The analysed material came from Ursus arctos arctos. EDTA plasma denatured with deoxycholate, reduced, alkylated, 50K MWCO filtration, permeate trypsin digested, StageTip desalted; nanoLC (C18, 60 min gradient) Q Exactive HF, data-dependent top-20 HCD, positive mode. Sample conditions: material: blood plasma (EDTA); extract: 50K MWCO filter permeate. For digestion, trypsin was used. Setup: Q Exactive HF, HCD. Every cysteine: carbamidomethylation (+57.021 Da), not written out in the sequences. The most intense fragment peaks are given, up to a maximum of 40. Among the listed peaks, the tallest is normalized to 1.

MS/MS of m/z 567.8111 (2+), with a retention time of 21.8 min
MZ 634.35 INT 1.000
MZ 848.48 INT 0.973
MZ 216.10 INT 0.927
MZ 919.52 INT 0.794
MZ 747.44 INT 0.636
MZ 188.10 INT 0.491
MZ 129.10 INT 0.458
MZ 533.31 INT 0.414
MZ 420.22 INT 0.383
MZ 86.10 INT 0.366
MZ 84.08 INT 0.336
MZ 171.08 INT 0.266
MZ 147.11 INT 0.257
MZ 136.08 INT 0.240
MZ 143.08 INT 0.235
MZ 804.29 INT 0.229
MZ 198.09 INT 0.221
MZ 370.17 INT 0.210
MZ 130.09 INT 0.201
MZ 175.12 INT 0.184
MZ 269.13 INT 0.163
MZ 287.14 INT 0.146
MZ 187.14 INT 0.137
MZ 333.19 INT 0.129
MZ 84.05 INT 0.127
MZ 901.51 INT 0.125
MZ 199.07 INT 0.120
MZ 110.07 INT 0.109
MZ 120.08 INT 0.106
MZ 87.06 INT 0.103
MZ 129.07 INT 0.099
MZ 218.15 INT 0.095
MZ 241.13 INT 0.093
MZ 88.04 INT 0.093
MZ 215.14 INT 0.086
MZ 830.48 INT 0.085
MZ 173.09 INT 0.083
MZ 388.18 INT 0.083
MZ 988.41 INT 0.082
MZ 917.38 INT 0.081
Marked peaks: 175.12 y1 | 333.19 y3 | 420.22 y4 | 533.31 y5 | 634.35 y6 | 747.44 y7 | 848.48 y8 | 919.52 y9 | 216.10 b2 | 287.14 b3 | 388.18 b4 | 830.48 y8-H2O | 901.51 y9-H2O | 198.09 b2-H2O | 199.07 b2-NH3 | 269.13 b3-H2O | 370.17 b4-H2O | 87.06 a1 | 188.10 a2 | 173.09 int(TA) | 187.14 int(TL-CO) | 215.14 int(TL) | 86.10 immonium L/I
Peptide: NTATLTISGTR - very strong
Mods: none
Theoretical neutral mass: 1133.6041 Da
Mass error: +3.2 ppm
Cleavages seen: 8 of 10
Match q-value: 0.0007
Source protein: Ig-like domain-containing protein (A0A452SXD3)
Neutral mass: 1133.608 Da
Order not shown by the fragments: N1-T2, G9-T10